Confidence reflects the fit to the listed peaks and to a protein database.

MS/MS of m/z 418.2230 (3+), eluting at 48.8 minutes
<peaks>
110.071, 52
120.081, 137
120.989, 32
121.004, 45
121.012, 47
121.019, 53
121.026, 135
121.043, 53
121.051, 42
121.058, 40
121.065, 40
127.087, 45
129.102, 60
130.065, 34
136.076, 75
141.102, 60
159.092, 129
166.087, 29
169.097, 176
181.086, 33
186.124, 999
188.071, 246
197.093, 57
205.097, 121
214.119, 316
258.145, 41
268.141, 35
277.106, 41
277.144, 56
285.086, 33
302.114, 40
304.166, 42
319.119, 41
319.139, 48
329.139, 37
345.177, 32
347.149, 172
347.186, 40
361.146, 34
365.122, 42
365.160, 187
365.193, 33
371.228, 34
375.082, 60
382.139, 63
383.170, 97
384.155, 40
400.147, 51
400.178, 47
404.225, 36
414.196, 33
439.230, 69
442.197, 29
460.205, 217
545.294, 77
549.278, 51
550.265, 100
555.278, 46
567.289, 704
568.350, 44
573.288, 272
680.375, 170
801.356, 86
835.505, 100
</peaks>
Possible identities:
1. KESDILQRTY [99%]
Modified residues: none
Molecular formula: C54H89N15O19
Monoisotopic mass: 1251.6459 Da
Bonds covered: 6 of 9
Protein match: Peripheral plasma membrane protein CASK (CASK, O14936)
Position in protein: 877-886
Annotation:
  567.289 y4
  573.288 b5
  460.205 b4
  680.375 y5
  550.265 y4-NH3
  545.294 a5
  136.076 immonium Y
  439.230 y3
  549.278 y4-H2O
  555.278 b5-H2O
  258.145 b2
  345.177 b3
  442.197 b4-H2O

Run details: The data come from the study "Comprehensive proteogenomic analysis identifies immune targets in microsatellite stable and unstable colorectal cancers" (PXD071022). The sample was prepared from Homo sapiens. Frozen tumour tissue was homogenised and lysed in CHAPS. MHC I complexes were immunoprecipitated with W6/32, eluted with acid and peptides desalted on C18 stage tips. Runs used a nanoLC Aurora 25 cm C18 column with a 106 min gradient on an Orbitrap Ascend in DDA mode. Experimental condition: material: primary tumor tissue (sigmoid colon); clinical group: colon adenocarcinoma; extract: HLA class I peptides (W6/32 immunoprecipitation). Was there a digestion step? No, the peptides were measured without protease treatment. The peptides were measured on Orbitrap Ascend.